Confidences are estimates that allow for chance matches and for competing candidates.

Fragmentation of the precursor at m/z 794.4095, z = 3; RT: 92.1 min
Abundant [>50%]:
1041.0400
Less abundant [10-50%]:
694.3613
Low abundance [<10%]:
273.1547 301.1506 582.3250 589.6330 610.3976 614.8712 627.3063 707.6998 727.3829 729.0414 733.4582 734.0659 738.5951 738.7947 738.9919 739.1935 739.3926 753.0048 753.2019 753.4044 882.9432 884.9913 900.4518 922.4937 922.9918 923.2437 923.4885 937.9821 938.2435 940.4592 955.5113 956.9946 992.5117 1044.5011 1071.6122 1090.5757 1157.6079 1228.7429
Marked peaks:
273.1547	a3
301.1506	b3
582.3250	b6
694.3613	y18³⁺
727.3829	y19³⁺
900.4518	y15²⁺
956.9946	y16²⁺
992.5117	y17²⁺
1041.0400	y18²⁺
1090.5757	y19²⁺
Putative peptide: SNVPAISQYVFESVDPTFPKR
Confidence: 90%
Elemental formula: C109H165N27O33 | Precursor mass error: +0.2 ppm | Intensity explained: 71% | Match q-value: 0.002 | Measured neutral mass: 2380.207 Da

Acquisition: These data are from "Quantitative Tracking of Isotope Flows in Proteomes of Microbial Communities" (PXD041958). Recorded for this sample: organism: acid mine drainage microbial community; material: biofilm; time: time point 0; setting: laboratory bioreactor, 40 °C, aerobic. Digest: trypsin. Fragmentation: CID; instrument: LTQ Orbitrap Velos.